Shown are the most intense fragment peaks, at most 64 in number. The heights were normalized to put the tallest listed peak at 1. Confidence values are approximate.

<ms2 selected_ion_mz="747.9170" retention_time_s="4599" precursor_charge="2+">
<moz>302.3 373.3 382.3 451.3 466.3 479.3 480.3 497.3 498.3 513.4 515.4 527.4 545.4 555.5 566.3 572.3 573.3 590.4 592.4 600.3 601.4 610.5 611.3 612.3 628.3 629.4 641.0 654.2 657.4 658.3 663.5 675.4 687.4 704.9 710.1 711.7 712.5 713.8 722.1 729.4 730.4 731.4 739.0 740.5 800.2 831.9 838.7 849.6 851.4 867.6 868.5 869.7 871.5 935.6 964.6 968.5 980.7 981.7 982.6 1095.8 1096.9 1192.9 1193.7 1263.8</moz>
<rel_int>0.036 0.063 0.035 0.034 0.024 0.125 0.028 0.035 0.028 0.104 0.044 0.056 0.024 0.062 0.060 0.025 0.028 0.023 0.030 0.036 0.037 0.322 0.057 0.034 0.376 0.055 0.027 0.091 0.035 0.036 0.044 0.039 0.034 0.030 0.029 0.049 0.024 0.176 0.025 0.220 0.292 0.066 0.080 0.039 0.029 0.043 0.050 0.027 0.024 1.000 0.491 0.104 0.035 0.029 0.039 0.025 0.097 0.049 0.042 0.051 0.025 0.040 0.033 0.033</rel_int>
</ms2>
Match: LGAGTDIPIGSPIAGR, 99%
Mods: none | Molecular formula: C65H111N19O21 | Protein match: Dimodular nonribosomal peptide synthase (dhbF, P45745)
Peak identities: 867.6: y9, 868.5: y9 iso1, 628.3: b7, 610.5: b7-18, 513.4: y5, 980.7: y10, 654.2: y14-18^2, 739.0: parent-18^2, 611.3: b7-18 iso1, 629.4: b7 iso1, 1095.8: y11, 838.7: b9, 981.7: y10 iso1, 515.4: b6, 982.6: b11, 1192.9: b13, 964.6: b11-18, 497.3: b6-18, 382.3: b5-18, 657.4: y7, 1193.7: b13 iso1, 1263.8: b14, 849.6: y9-18, 1096.9: y11 iso1

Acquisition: The sample was taken from Bacillus subtilis subsp. subtilis str. 168. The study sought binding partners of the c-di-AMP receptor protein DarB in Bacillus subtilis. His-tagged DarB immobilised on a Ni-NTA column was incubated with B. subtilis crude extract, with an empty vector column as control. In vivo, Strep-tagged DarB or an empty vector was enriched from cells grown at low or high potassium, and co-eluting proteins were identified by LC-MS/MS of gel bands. Protein cleavage by trypsin. Method used for fragmentation: CID. Low-resolution MS/MS; allow 0.5 m/z on fragment masses.